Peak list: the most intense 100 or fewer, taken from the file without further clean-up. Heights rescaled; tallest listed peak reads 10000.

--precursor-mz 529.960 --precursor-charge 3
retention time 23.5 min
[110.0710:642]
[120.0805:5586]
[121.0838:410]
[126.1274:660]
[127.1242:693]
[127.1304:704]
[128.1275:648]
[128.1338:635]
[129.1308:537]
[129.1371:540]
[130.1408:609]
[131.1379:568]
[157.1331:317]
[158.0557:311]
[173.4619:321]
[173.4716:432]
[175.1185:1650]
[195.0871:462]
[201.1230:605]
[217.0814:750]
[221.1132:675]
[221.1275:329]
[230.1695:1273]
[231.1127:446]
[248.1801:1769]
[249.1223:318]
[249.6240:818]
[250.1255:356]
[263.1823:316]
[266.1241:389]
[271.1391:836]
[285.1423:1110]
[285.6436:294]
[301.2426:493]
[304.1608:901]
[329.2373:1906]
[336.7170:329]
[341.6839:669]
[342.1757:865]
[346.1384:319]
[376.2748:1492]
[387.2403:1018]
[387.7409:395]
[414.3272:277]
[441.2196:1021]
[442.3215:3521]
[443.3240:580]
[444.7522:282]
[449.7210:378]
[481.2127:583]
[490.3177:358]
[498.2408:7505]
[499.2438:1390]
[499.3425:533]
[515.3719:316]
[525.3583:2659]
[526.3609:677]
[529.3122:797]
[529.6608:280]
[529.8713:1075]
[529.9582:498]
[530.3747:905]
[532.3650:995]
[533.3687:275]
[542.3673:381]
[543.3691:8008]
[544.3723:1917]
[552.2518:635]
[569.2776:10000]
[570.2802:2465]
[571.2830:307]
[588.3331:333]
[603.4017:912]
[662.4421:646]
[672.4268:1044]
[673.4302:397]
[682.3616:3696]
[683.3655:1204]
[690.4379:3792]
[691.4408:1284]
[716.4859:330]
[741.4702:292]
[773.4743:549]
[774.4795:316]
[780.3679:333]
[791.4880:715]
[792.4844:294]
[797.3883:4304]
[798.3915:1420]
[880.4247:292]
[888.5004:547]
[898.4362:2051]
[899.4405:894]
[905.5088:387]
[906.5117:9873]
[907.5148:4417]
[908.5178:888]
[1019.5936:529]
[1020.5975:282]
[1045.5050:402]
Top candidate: [TMT6plex]-VITFTDLAGHER
Match confidence: 99%
Formula: C68[13C]4H115N18[15N]O21 | Theoretical neutral mass: 1586.8619 Da | Backbone bonds with an ion: 11 of 11 | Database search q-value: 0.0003 | Taxon: Chaetomium thermophilum | Precursor neutral mass: 1586.858 Da | Order taken from the database: none
Fragment assignments:
- imm(H), 110.0710
- imm(F), 120.0805
- imm(F) M+1, 121.0838
- reporter, 126.1274
- reporter, 127.1242
- reporter, 127.1304
- reporter, 128.1275
- reporter, 128.1338
- reporter, 129.1308
- reporter, 129.1371
- reporter, 130.1408
- reporter, 131.1379
- y1+, 175.1185
- int GH, 195.0871
- int TD, 217.0814
- y3++, 221.1132
- int TF-CO, 221.1275
- tag ion, 230.1695
- int TF-H2O, 231.1127
- int TF, 249.1223
- y4++, 249.6240
- y4++ M+1, 250.1255
- int AGH, 266.1241
- y5++, 285.1423
- y5++ M+1, 285.6436
- a1+, 301.2426
- y2+, 304.1608
- b1+, 329.2373
- y6++, 341.6839
- a2+, 414.3272
- y3+, 441.2196
- b2+, 442.3215
- b2+ M+1, 443.3240
- y8++, 449.7210
- y4-NH3+, 481.2127
- y4+, 498.2408
- y4+ M+1, 499.2438
- a3+, 515.3719
- b3-H2O+, 525.3583
- b3-H2O+ M+1, 526.3609
- parent+++, 529.9582
- b3+, 543.3691
- b3+ M+1, 544.3723
- y5-NH3+, 552.2518
- y5+, 569.2776
- y5+ M+1, 570.2802
- y5+ M+2, 571.2830
- a4+, 662.4421
- b4-H2O+, 672.4268
- b4-H2O+ M+1, 673.4302
- y6+, 682.3616
- y6+ M+1, 683.3655
- b4+, 690.4379
- b4+ M+1, 691.4408
- b5-H2O+, 773.4743
- b5-H2O+ M+1, 774.4795
- y7-NH3+, 780.3679
- b5+, 791.4880
- b5+ M+1, 792.4844
- y7+, 797.3883
- y7+ M+1, 798.3915
- y8-H2O+, 880.4247
- b6-H2O+, 888.5004
- y8+, 898.4362
- y8+ M+1, 899.4405
- b6+, 906.5117
- b6+ M+1, 907.5148
- b6+ M+2, 908.5178
- b7+, 1019.5936
- b7+ M+1, 1020.5975
- y9+, 1045.5050

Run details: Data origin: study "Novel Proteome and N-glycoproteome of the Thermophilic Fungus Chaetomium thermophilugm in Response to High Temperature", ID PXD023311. The sample derives from Thermochaetoides thermophila. Conditions of this sample: strain: CGMCC 3.17990; material: mycelium; medium: CCM medium; time: 3 days growth; temperature: 30, 50 and 55 °C mixed in one TMT set; fraction: 7. The protease used was trypsin. Fragmentation: HCD; instrument: Q Exactive Plus.